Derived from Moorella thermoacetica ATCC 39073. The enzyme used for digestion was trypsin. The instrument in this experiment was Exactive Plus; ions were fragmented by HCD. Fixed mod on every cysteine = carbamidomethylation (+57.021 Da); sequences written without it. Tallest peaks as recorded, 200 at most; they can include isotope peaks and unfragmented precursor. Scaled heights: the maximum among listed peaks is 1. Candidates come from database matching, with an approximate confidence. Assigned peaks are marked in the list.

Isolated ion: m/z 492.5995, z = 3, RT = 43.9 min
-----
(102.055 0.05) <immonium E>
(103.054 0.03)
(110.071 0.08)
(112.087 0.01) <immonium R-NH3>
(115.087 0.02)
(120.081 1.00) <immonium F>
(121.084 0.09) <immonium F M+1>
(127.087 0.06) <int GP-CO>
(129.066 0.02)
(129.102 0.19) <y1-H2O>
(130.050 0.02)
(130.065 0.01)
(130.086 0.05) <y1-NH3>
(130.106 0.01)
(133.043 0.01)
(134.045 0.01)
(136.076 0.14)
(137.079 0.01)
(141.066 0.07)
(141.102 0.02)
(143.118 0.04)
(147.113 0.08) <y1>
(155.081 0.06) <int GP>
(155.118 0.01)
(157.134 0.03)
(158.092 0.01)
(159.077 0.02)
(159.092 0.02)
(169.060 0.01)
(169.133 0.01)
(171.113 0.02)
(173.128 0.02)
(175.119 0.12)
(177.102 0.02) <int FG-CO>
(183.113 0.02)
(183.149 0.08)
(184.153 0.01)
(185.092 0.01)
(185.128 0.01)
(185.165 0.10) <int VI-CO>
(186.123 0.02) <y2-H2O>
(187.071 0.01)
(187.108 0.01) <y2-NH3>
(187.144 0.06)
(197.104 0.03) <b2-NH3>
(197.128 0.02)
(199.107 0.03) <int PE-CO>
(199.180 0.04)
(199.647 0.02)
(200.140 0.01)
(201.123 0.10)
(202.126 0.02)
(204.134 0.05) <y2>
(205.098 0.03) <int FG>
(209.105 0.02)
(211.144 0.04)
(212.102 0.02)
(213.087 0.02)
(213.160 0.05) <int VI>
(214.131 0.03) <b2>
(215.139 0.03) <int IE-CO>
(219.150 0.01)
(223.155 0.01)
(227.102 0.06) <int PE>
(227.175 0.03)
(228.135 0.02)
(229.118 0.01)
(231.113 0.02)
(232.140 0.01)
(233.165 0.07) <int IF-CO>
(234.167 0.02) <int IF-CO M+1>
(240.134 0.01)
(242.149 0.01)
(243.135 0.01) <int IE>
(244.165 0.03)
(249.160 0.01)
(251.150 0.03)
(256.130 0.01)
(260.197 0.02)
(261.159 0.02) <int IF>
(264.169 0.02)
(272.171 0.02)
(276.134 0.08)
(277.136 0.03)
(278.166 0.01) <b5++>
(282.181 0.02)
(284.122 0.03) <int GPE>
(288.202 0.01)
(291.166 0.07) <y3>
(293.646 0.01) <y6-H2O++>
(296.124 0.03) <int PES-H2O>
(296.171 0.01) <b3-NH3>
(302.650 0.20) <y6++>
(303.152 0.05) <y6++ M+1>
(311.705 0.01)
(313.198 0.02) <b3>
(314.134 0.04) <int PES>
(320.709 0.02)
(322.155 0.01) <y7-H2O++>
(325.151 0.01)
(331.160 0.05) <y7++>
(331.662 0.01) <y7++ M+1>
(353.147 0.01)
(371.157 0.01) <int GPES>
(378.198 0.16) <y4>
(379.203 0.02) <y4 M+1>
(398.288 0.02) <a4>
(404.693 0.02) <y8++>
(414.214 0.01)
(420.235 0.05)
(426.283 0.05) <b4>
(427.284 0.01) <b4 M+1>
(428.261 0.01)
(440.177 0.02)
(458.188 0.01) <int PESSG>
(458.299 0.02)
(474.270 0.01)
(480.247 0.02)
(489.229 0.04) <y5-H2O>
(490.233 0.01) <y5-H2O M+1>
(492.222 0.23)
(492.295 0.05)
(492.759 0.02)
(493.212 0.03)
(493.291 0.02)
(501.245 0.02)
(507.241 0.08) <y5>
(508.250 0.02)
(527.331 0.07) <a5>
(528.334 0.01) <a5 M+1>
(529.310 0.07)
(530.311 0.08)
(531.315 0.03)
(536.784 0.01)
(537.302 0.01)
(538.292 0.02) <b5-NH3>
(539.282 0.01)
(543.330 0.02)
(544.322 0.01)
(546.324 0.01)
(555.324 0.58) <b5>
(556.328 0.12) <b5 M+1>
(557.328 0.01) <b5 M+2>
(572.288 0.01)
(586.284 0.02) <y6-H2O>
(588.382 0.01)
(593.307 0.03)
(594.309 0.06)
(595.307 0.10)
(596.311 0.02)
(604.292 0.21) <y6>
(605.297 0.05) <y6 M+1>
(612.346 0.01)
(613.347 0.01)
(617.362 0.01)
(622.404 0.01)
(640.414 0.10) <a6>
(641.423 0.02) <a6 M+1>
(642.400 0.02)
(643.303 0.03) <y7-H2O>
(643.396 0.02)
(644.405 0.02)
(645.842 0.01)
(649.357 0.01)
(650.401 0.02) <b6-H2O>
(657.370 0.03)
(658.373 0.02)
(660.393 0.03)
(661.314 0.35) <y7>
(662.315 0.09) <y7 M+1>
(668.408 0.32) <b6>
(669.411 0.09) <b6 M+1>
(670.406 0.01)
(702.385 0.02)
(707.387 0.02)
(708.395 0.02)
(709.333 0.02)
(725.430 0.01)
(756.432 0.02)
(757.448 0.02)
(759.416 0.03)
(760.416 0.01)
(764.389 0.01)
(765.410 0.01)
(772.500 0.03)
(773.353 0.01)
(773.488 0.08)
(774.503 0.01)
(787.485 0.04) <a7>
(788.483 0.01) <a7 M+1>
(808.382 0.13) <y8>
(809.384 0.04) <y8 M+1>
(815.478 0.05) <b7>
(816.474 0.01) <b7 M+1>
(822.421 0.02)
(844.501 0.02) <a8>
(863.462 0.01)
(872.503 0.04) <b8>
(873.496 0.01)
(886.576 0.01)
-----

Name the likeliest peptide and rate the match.
GRVIEIFGPESSGK (very strong, 99%)